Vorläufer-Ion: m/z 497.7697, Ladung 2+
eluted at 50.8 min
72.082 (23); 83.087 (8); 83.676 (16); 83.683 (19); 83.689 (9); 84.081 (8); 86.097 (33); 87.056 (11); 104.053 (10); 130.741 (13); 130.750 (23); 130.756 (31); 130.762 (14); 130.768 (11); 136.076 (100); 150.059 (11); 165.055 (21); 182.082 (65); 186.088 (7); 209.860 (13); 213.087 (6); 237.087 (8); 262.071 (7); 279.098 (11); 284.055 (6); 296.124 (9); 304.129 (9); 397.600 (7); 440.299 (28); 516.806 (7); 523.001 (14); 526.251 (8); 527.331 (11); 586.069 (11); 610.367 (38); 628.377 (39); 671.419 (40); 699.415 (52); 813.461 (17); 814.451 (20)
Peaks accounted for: 182.08 y1, 296.12 y2, 440.30 b4, 527.33 b5, 628.38 b6, 699.42 b7, 813.46 b8, 279.10 y2-NH3, 610.37 b6-H2O, 671.42 a7, 186.09 internal-AN, 86.10 Imm-L/I, 87.06 Imm-N, 136.08 Imm-Y
Candidates, best first:
1. GRLLSTANY | secure, 99%
Theoretical neutral mass: 993.5243 Da
Precursor mass error: +0.5 ppm
Intensity explained: 58%
Bond coverage: 5 of 8
Source protein: Procollagen-lysine,2-oxoglutarate 5-dioxygenase 2 (PLOD2, O00469)
Protein's organism: Homo sapiens
Precursor neutral mass: 993.525 Da
Order not fixed by the main ion series: G1-L4

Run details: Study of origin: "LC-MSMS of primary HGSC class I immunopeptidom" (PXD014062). The specimen is from Homo sapiens. Sample conditions: material: ovarian tumor tissue; clinical group: high-grade serous ovarian carcinoma; extract: MHC class I immunoprecipitated peptides (W6/32). Digestion: none; peptides measured without protease treatment. Data were collected on Q Exactive HF.